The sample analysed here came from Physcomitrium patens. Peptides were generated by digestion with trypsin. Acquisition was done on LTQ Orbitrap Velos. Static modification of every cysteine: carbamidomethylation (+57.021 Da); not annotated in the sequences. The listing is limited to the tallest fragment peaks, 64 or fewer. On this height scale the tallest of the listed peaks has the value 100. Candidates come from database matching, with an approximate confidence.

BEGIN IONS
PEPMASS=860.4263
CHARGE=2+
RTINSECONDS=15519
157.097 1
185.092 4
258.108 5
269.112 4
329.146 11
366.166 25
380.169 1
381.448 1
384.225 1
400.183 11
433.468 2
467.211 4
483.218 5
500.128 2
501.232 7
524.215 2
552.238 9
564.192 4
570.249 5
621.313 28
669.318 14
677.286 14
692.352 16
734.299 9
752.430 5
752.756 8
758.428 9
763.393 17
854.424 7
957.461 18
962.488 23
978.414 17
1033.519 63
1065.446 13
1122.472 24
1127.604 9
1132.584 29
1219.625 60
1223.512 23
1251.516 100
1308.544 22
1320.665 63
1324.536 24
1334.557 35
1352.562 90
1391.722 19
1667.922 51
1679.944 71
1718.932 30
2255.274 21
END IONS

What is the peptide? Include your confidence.
1. [Acetyl]-SGAAATSVAQAAAPYWR (99%)

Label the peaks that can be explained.
| m/z | ion |
|---|---|
| 621.31 | y4+ |
| 692.35 | y5+ |
| 763.39 | y6+ |
| 962.49 | y8+ |
| 1033.52 | y9+ |
| 1132.58 | y10+ |
| 1219.63 | y11+ |
| 1320.67 | y12+ |
| 1391.72 | y13+ |
| 258.11 | b3+ |
| 329.15 | b4+ |
| 400.18 | b5+ |
| 501.23 | b6+ |
| 957.46 | b11+ |
| 483.22 | b6-H2O+ |
| 570.25 | b7-H2O+ |
| 669.32 | b8-H2O+ |

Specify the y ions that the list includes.
y4, y5, y6, y8, y9, y10, y11, y12 and y13.

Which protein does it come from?
Uncharacterized protein (LOC112295391, A9SUA2), residues 2 to 18.